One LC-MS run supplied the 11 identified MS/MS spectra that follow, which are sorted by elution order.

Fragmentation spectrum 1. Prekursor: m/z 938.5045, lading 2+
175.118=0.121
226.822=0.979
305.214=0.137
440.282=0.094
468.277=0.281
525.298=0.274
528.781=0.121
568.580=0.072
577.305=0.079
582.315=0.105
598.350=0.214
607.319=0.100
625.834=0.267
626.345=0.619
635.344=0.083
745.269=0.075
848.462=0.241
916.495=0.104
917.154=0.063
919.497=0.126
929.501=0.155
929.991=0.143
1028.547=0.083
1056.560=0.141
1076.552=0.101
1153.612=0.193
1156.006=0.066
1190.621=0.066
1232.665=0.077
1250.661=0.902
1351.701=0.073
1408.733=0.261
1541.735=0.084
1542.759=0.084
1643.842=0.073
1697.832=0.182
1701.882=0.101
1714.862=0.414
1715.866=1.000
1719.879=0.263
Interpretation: [TMTpro]-YGTPPHAGLAFGLDR - 99%
Mass error: -1.0 ppm
Stretches of unproven order: G8-A10, F11-D14
Fragment ions: y1 (175.118), y5 (607.319), y8 (848.462), y9 (919.497), y10 (1056.560), y10++ (528.781), y11 (1153.612), y11++ (577.305), y12 (1250.661), y12++ (625.834), y13 (1351.701), y14 (1408.733), b1 (468.277), b2 (525.298), b3 (626.345), b7 (1028.547), b10++ (635.344), b14 (1701.882), a1 (440.282), a3 (598.350), precursor-H2O++ (929.501), precursor-NH3++ (929.991), whole tag (305.214)

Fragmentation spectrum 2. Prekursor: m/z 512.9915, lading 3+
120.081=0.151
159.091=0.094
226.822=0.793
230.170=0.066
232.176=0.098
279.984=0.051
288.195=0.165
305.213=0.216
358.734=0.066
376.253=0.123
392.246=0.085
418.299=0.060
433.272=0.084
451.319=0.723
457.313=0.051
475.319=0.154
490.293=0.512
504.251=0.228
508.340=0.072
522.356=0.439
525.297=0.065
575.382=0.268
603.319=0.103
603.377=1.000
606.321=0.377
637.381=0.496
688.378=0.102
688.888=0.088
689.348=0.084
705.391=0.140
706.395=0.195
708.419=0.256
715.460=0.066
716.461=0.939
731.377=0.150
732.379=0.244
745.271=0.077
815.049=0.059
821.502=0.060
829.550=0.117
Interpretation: [TMTpro]-QGILLADAK[TMTpro] - 99%
Mass error: -0.4 ppm
Stretches of unproven order: none
Fragment ions: y1 (451.319), y2 (522.356), y3 (637.381), y4 (708.419), y5 (821.502), b1 (433.272), b2 (490.293), b3 (603.377), b4 (716.461), b5 (829.550), a3 (575.382), whole tag (305.213)

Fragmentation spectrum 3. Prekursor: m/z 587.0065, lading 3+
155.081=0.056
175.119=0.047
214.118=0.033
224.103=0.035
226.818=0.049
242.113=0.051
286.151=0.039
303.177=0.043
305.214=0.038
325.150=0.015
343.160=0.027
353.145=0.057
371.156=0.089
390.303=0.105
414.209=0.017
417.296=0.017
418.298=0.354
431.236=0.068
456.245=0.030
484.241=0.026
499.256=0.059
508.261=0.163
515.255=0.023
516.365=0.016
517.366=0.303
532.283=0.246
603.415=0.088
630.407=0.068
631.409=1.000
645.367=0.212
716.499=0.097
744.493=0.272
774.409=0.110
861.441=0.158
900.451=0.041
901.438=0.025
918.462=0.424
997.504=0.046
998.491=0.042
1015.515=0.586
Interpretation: [TMTpro]-IVNLPGSEITQQR - 99%
Mass error: +0.9 ppm
Stretches of unproven order: none
Fragment ions: y1 (175.119), y2 (303.177), y3 (431.236), y4 (532.283), y5 (645.367), y6 (774.409), y7 (861.441), y8 (918.462), y9 (1015.515), y9++ (508.261), b1 (418.298), b2 (517.366), b3 (631.409), b4 (744.493), y2-NH3 (286.151), y3-NH3 (414.209), y4-NH3 (515.255), y8-H2O (900.451), y8-NH3 (901.438), y9-H2O (997.504), y9-NH3 (998.491), y9-H2O++ (499.256), a1 (390.303), a3 (603.415), a4 (716.499), internal PG (155.081), internal VN (214.118), internal PGS-H2O (224.103), internal PGS (242.113), internal PGSE (371.156), internal PGSEI (484.241), whole tag (305.214)

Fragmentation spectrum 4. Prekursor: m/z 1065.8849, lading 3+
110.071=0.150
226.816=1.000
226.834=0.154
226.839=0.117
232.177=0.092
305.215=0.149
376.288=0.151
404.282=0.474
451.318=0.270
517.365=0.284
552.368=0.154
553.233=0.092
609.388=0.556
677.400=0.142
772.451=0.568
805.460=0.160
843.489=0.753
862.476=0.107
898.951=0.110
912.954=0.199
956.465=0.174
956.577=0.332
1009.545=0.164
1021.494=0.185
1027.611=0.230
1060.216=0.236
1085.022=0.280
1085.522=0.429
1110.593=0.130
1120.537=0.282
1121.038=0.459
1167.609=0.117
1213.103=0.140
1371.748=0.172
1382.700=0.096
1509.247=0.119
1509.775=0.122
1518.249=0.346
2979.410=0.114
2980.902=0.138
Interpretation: [TMTpro]-VIC[Carbamidomethyl]QGFTGSQGTFHSEQAIAYGTK[TMTpro] - 99%
Mass error: +0.4 ppm
Stretches of unproven order: S9-Q10, G11-H14, E16-Q17
Fragment ions: y1 (451.318), y2 (552.368), y3 (609.388), y4 (772.451), y5 (843.489), y6 (956.577), y7 (1027.611), y10 (1371.748), b1 (404.282), b2 (517.365), b3 (677.400), b4 (805.460), b5 (862.476), b6 (1009.545), b7 (1110.593), b8 (1167.609), b10 (1382.700), b14++ (912.954), b15++ (956.465), b17++ (1085.022), b18++ (1120.537), y14-NH3++ (898.951), a1 (376.288), precursor-NH3+++ (1060.216), imm. H (110.071), whole tag (305.215), b17++ isotope (1085.522), b18++ isotope (1121.038)

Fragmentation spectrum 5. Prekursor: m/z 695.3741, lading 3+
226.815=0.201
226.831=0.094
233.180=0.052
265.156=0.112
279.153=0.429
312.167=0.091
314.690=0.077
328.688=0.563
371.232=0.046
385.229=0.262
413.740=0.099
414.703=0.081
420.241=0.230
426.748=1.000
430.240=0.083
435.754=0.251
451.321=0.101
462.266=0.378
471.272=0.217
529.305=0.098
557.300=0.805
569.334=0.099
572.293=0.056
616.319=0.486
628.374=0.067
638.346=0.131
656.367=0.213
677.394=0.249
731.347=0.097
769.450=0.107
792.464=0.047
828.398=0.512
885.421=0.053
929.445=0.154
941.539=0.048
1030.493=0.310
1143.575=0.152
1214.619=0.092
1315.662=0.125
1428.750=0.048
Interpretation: [TMTpro]-DHVLTALTTPDWTPGR - 99%
Mass error: -0.9 ppm
Stretches of unproven order: T13-R16
Fragment ions: y4 (430.240), y5 (616.319), y6 (731.347), y7 (828.398), y7++ (414.703), y8 (929.445), y9 (1030.493), y10 (1143.575), y10++ (572.293), y11 (1214.619), y12 (1315.662), y13 (1428.750), b1 (420.241), b2 (557.300), b2++ (279.153), b3 (656.367), b3++ (328.688), b4 (769.450), b4++ (385.229), b5++ (435.754), b6 (941.539), b6++ (471.272), b10++ (677.394), y3-NH3 (312.167), b5-H2O++ (426.748), b6-H2O++ (462.266), b8-H2O++ (569.334), a2 (529.305), a3 (628.374)

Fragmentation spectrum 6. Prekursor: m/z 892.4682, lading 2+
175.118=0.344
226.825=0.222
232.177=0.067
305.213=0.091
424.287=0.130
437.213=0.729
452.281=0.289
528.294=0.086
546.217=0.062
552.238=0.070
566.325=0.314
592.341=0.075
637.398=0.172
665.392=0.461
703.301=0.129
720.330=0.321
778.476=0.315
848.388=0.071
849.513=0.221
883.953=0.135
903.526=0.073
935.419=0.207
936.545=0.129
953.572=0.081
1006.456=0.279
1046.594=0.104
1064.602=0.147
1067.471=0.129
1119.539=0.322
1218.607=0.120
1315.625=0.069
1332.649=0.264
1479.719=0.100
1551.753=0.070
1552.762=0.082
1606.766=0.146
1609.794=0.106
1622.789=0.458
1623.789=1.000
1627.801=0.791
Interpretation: [TMTpro]-FNVLASQPADFDR - 99%
Mass error: -0.4 ppm
Stretches of unproven order: P8-A9, F11-D12
Fragment ions: y1 (175.118), y3 (437.213), y4 (552.238), y6 (720.330), y7 (848.388), y8 (935.419), y9 (1006.456), y10 (1119.539), y11 (1218.607), y12 (1332.649), b1 (452.281), b2 (566.325), b3 (665.392), b4 (778.476), b5 (849.513), b6 (936.545), b7 (1064.602), y6-NH3 (703.301), y12-NH3 (1315.625), b7-H2O (1046.594), a1 (424.287), a3 (637.398), precursor-NH3++ (883.953), internal PADFD (546.217), whole tag (305.213)

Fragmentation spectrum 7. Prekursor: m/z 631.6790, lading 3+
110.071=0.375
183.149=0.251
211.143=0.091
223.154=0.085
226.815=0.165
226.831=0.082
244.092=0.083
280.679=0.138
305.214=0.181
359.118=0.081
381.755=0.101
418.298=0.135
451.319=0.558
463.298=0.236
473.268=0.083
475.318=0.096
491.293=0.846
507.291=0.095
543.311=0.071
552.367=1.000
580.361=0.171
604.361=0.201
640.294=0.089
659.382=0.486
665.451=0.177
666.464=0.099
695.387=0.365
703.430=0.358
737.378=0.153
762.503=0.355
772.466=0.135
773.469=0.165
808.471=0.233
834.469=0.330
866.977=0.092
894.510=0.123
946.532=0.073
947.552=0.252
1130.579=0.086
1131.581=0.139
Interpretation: [TMTpro]-LGM[Oxidation]DYVDILQIHR - 90%
Mass error: +0.1 ppm
Stretches of unproven order: M3-D4, Y5-V6, D7-R13
Fragment ions: y7 (894.510), b1 (418.298), b2 (475.318), b4 (737.378), imm. H (110.071), whole tag (305.214)
Probably mixed in: [TMTpro]-LGEVMLHIDEK[TMTpro] (3+, m/z 631.36): y1 (451.319), y2 (580.361), b3 (604.361), y3 (695.387), b4 (703.430), y4 (808.471), b5 (834.469), b6 (947.552)

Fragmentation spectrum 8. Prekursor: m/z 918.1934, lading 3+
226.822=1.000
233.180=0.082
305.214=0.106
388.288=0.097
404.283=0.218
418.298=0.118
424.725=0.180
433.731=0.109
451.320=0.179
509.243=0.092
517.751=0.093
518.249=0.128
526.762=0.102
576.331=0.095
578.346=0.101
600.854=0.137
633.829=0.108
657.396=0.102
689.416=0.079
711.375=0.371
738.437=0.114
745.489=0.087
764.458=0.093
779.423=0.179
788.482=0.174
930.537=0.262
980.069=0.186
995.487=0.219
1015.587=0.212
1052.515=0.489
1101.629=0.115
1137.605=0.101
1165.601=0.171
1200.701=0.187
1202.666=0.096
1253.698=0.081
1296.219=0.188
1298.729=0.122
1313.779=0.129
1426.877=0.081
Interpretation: [TMTpro]-VGDIVIFNDGYGVK[TMTpro]SEK[TMTpro] - 90%
Mass error: -1.6 ppm
Stretches of unproven order: G2-D3, I6-D9, G10-E16
Fragment ions: y1 (451.320), y8++ (738.437), b1 (404.283), b3 (576.331), b4 (689.416), b5 (788.482), whole tag (305.214)
Probably mixed in: [TMTpro]-VSSSNSEGITSDATAVGQFTLLGK[TMTpro]PVENPR (4+, m/z 918.24): b3 (578.346), y6 (711.375), b5 (779.423), b8 (1052.515), b9 (1165.601), y8 (1200.701), y9 (1313.779), y10 (1426.877)

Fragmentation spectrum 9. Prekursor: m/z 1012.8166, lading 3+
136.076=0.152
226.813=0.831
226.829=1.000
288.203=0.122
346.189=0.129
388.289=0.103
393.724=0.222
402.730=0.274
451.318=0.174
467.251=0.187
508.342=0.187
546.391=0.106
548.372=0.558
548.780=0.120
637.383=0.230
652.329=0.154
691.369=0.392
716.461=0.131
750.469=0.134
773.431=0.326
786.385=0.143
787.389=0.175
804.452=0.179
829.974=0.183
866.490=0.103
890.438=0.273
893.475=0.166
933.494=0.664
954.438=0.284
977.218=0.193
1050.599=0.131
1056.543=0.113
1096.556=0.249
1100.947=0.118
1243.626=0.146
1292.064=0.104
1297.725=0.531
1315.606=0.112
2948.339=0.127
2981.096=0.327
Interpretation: [TMTpro]-GGGNTIEYFVNTTFNYPTM[Oxidation]AEAYR - 90%
Mass error: -0.5 ppm
Stretches of unproven order: G1-T5, V10-Y16, P17-R24
Fragment ions: y8 (954.438), b5 (691.369), b6 (804.452), b7 (933.494), b8 (1096.556), b9 (1243.626), y8-CH4SO (890.438), imm. Y (136.076)

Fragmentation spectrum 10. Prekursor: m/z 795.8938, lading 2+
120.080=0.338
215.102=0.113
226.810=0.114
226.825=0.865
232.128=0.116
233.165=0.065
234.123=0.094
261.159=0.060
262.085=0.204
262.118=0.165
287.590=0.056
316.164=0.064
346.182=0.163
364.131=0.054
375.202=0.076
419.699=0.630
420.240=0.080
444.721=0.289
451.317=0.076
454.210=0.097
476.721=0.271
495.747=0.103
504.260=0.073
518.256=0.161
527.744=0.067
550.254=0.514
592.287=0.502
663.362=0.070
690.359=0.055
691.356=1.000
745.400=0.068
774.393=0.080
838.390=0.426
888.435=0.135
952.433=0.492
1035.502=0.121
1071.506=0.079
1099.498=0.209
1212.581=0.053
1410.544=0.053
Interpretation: [TMTpro]-DGDVM[Oxidation]NFLFNV - 99%
Mass error: +0.6 ppm
Stretches of unproven order: G2-D3, N10-V11
Fragment ions: y2 (232.128), b1 (420.240), b3 (592.287), b4 (691.356), b5 (838.390), b6 (952.433), b7 (1099.498), b8 (1212.581), y2-NH3 (215.102), b5-CH4SO (774.393), b6-CH4SO (888.435), b7-CH4SO (1035.502), a4 (663.362), a7 (1071.506), internal FL-CO (233.165), internal NF-CO (234.123), internal FL (261.159), internal M[Oxidation]N (262.085), internal NF (262.118), internal NFL (375.202), imm. F (120.080)

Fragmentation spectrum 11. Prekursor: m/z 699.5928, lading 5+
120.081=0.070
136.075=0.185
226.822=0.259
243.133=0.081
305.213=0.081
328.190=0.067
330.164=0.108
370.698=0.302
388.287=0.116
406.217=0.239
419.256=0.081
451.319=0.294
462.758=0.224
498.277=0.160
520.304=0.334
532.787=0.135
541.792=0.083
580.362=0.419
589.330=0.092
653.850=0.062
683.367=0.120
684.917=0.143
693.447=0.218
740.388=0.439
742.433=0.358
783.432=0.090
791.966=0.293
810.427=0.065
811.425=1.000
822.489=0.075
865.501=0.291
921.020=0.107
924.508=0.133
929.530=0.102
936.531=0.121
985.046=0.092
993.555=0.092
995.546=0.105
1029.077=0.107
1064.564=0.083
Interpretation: [TMTpro]-NTYGALASLELAQQFVDK[TMTpro]NELEK[TMTpro] - 99%
Mass error: -0.3 ppm
Stretches of unproven order: S8-L11
Fragment ions: y1 (451.319), y2 (580.362), y3 (693.447), y4 (822.489), y5 (936.531), y6++ (684.917), y7++ (742.433), y8++ (791.966), y9++ (865.501), y10++ (929.530), y11++ (993.555), y12++ (1029.077), b1 (419.256), b2 (520.304), b3 (683.367), b4 (740.388), b5 (811.425), b6 (924.508), b7 (995.546), y10-NH3++ (921.020), y11-NH3++ (985.046), b8-H2O (1064.564), a5 (783.432), internal LE (243.133), internal SLE (330.164), imm. F (120.081), imm. Y (136.075), whole tag (305.213)

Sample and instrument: The proteins were cleaved with trypsin. Data acquired on Orbitrap Fusion Lumos.